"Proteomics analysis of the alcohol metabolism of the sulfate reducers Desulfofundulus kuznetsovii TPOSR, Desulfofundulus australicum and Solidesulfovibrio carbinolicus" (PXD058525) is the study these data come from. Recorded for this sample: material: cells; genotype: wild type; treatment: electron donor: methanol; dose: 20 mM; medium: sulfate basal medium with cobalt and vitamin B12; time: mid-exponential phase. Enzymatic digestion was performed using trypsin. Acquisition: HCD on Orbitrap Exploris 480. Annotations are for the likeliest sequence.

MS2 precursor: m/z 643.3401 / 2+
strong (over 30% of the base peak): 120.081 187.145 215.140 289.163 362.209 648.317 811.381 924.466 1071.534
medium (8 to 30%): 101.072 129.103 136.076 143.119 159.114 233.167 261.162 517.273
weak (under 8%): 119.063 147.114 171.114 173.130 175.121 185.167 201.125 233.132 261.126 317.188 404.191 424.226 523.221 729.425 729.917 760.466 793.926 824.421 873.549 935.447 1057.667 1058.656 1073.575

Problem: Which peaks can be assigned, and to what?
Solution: y1 175.121, y2 289.163, y3 404.191, y4 517.273, y5 648.317, y6 811.381, y7 924.466, y8 1071.534, b2 215.140, b3 362.209, a2 187.145, internal LF-CO 233.167, internal LF 261.162, internal FLY 424.226, immonium F 120.081, immonium Y 136.076

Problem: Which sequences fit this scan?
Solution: TLFLYMLDNR, 99%

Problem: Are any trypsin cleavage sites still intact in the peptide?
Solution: Zero.

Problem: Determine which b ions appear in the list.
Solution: b2 and b3.

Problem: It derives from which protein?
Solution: Hydrogenase (C3Y92_00585, A0A4P6HHI9, Solidesulfovibrio carbinolicus), residues 130 to 139.